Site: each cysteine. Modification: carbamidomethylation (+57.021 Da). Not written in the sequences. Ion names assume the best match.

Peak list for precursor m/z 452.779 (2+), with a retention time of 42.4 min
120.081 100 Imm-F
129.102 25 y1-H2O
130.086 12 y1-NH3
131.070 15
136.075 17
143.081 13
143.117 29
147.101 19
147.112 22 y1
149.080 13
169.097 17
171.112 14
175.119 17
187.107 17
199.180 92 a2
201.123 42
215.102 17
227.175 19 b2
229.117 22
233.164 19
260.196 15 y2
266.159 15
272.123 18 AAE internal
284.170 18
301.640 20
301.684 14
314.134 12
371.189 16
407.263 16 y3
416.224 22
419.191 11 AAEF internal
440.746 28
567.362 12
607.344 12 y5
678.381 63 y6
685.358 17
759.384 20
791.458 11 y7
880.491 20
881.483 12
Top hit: LLAAEFLK, probability 99%
Monoisotopic mass: 903.5430 Da; Matched intensity: 45%; Bond coverage: 6 of 7; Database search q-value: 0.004; Source protein: T-complex protein 1 subunit eta (Cct7, P80313); Position in protein: 99-106; Organism: Mus musculus; Measured neutral mass: 903.543 Da; Peptide ends: one end was not made by the enzyme

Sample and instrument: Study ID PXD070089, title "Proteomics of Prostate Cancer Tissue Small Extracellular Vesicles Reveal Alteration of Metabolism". Sampled organism(s): Mus musculus. Protease: trypsin. The instrument was Q Exactive HF, and the fragmentation method was HCD.